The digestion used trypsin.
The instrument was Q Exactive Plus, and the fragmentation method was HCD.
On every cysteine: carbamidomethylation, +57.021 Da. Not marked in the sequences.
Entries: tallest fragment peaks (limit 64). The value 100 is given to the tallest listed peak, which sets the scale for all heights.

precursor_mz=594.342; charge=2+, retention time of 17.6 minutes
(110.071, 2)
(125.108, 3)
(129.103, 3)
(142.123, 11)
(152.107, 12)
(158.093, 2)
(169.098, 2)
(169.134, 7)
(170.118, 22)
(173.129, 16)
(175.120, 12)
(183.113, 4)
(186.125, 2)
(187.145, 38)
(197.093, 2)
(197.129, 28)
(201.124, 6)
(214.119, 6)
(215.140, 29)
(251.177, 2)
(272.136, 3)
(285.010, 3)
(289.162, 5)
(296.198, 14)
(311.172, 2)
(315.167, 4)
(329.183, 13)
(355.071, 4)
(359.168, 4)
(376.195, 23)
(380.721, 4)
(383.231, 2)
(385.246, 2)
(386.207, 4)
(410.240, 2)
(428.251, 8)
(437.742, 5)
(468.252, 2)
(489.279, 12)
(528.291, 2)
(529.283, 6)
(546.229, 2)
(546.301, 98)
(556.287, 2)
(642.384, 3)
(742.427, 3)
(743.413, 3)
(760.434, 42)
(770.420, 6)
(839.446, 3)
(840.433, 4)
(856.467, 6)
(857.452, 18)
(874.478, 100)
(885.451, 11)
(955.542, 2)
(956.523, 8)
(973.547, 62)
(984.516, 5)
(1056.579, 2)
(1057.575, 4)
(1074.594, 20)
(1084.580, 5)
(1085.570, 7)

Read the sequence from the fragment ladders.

Precursor (2+) at m/z 594.342: neutral mass 1186.669 Da.

Start at 19.018 (water plus a proton) and follow the y series from the C-terminus:
y1 175.120: +156.102 = R
y2 289.162: +114.042 = N
y3 376.195: +87.033 = S
y4 489.279: +113.084 = L/I
y5 546.301: +57.022 = G
y? 760.434: +214.133 = a gap that may be L/I + T (this step gives no order)
y? 874.478: +114.044 = N
y? 973.547: +99.069 = V
y? 1074.594: +101.047 = T
Last y ion to MH+: 113.08 = L/I

b series, read from the N-terminus, starting from a proton (1.007):
b2 215.140: +214.133 = a gap that may be L/I + T (this step gives no order)
b4 428.251: +213.111 = a gap that may be G + R, or N + V (this step gives no order)
b? 642.384: +214.133 = a gap that may be L/I + T (this step gives no order)

So far the sequence reads LTVN[214.133]GLSNR, with masses in place of the unread parts. Each L may be isoleucine.

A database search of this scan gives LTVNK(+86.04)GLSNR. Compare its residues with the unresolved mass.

K(+86.04) accounts for the 214.133 gap (calc. 214.132).
Total: 1186.667 Da calculated, 1186.669 Da from the precursor.

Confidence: highly likely
Labelled peaks: y1-NH3 at 158.09, TV-CO internal at 173.13, y1 at 175.12, TV-H2O internal at 183.11, VN-CO internal at 186.13, a2 at 187.15, b2-H2O at 197.13, TV internal at 201.12, VN internal at 214.12, b2 at 215.14, y2-NH3 at 272.14, y2 at 289.16, b3-H2O at 296.20, TVN internal at 315.17, NK(+86.04) internal at 329.18, y3-NH3 at 359.17, y3 at 376.20, y6(2+) at 380.72, K(+86.04)GL internal at 385.25, NK(+86.04)G internal at 386.21, b4-H2O at 410.24, b4 at 428.25, y7(2+) at 437.74, y4 at 489.28, y5-H2O at 528.29, y5 at 546.30, b5 at 642.38, y6-H2O at 742.43, y6-NH3 at 743.41, y6 at 760.43, y7-H2O at 856.47, y7-NH3 at 857.45, y7 at 874.48, y8-H2O at 955.54, y8-NH3 at 956.52, y8 at 973.55, y9-H2O at 1056.58, y9-NH3 at 1057.58, y9 at 1074.59